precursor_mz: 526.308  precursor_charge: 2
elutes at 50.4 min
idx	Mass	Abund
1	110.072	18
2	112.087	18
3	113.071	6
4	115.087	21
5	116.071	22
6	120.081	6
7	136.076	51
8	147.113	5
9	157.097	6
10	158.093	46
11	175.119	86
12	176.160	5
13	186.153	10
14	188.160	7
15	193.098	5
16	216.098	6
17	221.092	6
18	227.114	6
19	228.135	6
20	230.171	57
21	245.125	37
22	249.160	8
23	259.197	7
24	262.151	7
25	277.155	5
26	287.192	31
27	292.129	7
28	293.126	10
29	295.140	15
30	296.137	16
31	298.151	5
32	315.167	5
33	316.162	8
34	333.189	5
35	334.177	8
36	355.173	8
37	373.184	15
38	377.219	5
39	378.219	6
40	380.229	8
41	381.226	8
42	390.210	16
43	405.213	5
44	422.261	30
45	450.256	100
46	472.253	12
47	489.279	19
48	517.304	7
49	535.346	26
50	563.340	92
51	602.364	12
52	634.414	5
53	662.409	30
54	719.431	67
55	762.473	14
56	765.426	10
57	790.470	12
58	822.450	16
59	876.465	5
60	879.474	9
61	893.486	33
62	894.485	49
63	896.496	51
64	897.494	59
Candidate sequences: {"[+229.1629]-GYIVGASR": 0.99}
Elemental formula: C44[13C]4H79N12[15N]O13
Calculated monoisotopic mass: 1050.6025 Da
Backbone bonds with an ion: 7 of 7
Neutral mass: 1050.601 Da
Residues the ladder does not order: none
Identified fragments:
112.087 immonium R-17
136.076 immonium Y
157.097 int(VG)
158.093 y1-17
175.119 y1
216.098 int(GAS)
228.135 int(VGA)
230.171 intact tag
245.125 y2-17
249.160 int(YI-28)
259.197 a1
262.151 y2
277.155 int(YI)
287.192 b1
315.167 int(VGAS)
316.162 y3-17
333.189 y3
373.184 y4-17
390.210 y4
422.261 a2
450.256 b2
472.253 y5-17
489.279 y5
517.304 p-18^2
535.346 a3
563.340 b3
602.364 y6
634.414 a4
662.409 b4
719.431 b5
762.473 a6
765.426 y7
790.470 b6

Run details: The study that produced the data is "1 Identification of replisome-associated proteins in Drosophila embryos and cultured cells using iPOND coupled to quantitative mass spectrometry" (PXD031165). The specimen is from Drosophila melanogaster. The sample: extract: iPOND streptavidin pull-down of EdU-labelled nascent chromatin; multiplexed conditions: EdU pulse and thymidine chase replicates. The protease here was trypsin. Tandem mass spectra were obtained by HCD.